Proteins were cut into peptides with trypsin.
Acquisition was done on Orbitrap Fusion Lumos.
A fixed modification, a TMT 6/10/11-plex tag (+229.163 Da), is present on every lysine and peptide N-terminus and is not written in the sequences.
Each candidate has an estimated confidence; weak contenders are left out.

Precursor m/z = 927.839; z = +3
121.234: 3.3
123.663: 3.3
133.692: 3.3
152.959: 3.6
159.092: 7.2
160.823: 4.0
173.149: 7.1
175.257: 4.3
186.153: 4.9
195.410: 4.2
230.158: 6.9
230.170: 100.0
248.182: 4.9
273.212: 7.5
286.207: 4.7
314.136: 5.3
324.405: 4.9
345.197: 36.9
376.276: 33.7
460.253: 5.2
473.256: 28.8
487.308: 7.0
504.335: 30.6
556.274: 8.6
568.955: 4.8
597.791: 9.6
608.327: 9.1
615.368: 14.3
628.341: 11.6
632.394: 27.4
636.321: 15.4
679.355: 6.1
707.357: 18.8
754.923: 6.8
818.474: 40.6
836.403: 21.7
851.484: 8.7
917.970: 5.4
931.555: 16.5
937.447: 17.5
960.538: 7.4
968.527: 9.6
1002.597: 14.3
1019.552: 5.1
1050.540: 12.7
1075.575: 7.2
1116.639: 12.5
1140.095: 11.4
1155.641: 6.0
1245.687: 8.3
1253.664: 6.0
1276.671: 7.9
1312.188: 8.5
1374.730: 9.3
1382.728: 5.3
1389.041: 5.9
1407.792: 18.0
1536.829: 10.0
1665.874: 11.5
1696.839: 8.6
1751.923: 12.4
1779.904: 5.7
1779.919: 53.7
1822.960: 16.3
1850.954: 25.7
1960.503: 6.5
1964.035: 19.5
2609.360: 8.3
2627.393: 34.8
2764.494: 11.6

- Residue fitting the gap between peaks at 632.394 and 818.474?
  That is a gap of 186.080, so it matches tryptophan (W) (residue mass 186.079).

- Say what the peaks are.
  230.170 [intact tag], 1779.919 [b11], 818.474 [y4], 345.197 [b1], 376.276 [y1], 504.335 [y2], 473.256 [b2], 632.394 [y3], 1850.954 [b12], 836.403 [b5], 1964.035 [b13], 707.357 [b4], 1407.792 [b8], 937.447 [b6], 931.555 [y5], 1822.960 [a12], 636.321 [b3], 615.368 [y3-NH3], 1002.597 [y6], 1050.540 [b7], 1116.639 [y7], 1751.923 [a11], 1665.874 [b10], 1536.829 [b9], 1374.730 [y9], 608.327 [a3], 1245.687 [y8], 159.092 [immonium W], 487.308 [y2-NH3], 679.355 [y9-NH3++]

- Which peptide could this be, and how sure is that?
  DQYAETLKEENAIWQQK (prob. 99%)